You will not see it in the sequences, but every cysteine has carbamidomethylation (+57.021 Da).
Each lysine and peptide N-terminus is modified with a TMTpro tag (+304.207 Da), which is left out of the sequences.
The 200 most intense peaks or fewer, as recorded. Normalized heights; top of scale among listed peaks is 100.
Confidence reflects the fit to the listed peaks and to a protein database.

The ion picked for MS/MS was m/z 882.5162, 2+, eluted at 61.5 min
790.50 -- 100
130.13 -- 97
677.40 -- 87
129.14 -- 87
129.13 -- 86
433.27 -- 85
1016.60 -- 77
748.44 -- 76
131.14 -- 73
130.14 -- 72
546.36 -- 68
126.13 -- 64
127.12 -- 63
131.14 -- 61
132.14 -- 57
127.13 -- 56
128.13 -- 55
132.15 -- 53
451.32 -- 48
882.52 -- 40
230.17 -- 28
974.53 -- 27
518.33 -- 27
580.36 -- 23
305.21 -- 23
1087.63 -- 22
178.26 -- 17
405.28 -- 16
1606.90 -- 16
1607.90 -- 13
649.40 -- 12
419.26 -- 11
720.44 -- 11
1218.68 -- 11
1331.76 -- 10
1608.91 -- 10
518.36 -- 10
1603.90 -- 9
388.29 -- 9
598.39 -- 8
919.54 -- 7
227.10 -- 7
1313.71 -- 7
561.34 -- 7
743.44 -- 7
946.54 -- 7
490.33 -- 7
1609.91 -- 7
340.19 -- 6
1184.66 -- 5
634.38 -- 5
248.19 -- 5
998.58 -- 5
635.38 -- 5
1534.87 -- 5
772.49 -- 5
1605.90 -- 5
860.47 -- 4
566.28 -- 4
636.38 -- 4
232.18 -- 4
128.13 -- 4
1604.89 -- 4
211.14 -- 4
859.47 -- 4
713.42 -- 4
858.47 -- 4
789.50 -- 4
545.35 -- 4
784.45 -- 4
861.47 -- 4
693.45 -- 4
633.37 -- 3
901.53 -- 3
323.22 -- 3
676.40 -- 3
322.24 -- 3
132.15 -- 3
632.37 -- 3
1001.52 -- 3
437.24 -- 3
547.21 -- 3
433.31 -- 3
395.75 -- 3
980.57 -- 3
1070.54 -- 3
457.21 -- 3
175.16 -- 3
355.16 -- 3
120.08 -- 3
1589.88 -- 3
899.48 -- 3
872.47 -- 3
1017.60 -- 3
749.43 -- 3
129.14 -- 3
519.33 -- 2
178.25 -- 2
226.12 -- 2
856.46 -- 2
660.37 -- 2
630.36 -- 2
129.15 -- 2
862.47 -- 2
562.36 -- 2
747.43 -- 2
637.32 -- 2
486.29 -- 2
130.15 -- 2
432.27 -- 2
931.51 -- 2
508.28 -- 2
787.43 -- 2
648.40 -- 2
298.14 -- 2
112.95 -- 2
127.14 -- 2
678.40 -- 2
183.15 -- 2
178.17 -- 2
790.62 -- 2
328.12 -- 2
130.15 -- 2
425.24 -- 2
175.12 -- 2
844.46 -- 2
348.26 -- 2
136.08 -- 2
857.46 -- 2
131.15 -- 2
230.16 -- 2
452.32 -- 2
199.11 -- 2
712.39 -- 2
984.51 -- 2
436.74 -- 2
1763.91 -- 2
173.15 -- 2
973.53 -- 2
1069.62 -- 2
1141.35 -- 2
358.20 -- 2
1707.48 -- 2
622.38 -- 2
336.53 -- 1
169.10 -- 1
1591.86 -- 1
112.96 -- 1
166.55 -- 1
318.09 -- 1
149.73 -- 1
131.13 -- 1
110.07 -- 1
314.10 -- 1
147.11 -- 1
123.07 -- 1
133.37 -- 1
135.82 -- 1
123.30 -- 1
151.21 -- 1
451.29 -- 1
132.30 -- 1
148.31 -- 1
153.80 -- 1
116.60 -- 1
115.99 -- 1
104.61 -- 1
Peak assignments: 451.32 y(1) +K, 580.36 y(2) +E, 693.45 y(3) +L, 790.50 y(4) +P, 919.54 y(5) +E, 1016.60 y(6) +P, 1087.63 y(7) +A, 1218.68 y(8) +M, 1331.76 y(9) +L, 433.27 b(1) +Q, 546.36 b(2) +L, 677.40 b(3) +M, 748.44 b(4) +A, 974.53 b(6) +PE, 1184.66 b(8) +PL, 1313.71 b(9) +E, 433.31 y(1)-H2O, 562.36 y(2)-H2O, 772.49 y(4)-H2O, 901.53 y(5)-H2O, 998.58 y(6)-H2O, 1069.62 y(7)-H2O, 660.37 b(3)-NH3, 405.28 a(1), 518.36 a(2), 649.40 a(3), 720.44 a(4), 946.54 a(6), 882.52 parent++, 169.10 AP internal, 183.15 PL-CO internal, 199.11 PE-CO internal, 211.14 PL internal, 227.10 PE internal, 298.14 APE internal, 340.19 EPL internal, 437.24 PEPL internal, 566.28 PEPLE internal, 305.21 cleaved tag, 126.13 tag reporter, 127.12 tag reporter, 127.13 tag reporter, 127.14 tag reporter, 128.13 tag reporter, 128.13 tag reporter, 129.13 tag reporter, 129.14 tag reporter, 129.14 tag reporter, 129.15 tag reporter, 130.13 tag reporter, 130.14 tag reporter, 130.15 tag reporter, 131.14 tag reporter, 131.14 tag reporter, 131.15 tag reporter, 132.14 tag reporter, 132.15 tag reporter, 132.15 tag reporter, 452.32 y(1) M+1, 678.40 b(3) M+1, 749.43 b(4) M+1, 1017.60 y(6) M+1
Ranking:
  QLMAPEPLEK [firm, 99%]
Elemental formula: C67[13C]14H136N14[15N]4O22S | Theoretical neutral mass: 1763.0148 Da | Precursor error: +1.7 ppm | Cleavages seen: 9 of 9 | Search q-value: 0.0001 | Observed mass: 1763.018 Da | Order not fixed by the main ion series: none
Likely also present: NVPQEESLEDSDVDADFK, charge 3, m/z 882.44; its peaks: 518.33 b(2), 598.39 y(2), 713.42 y(3), 743.44 b(4), 784.45 y(4), 899.48 y(5), 1001.52 b(6)

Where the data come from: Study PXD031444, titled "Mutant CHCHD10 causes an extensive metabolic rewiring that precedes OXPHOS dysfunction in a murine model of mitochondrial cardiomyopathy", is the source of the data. Biological source: Mus musculus. Recorded for this sample: material: heart. Digestion of the proteins employed trypsin. For these measurements the instrument was Orbitrap Fusion Lumos and fragmentation was done by HCD.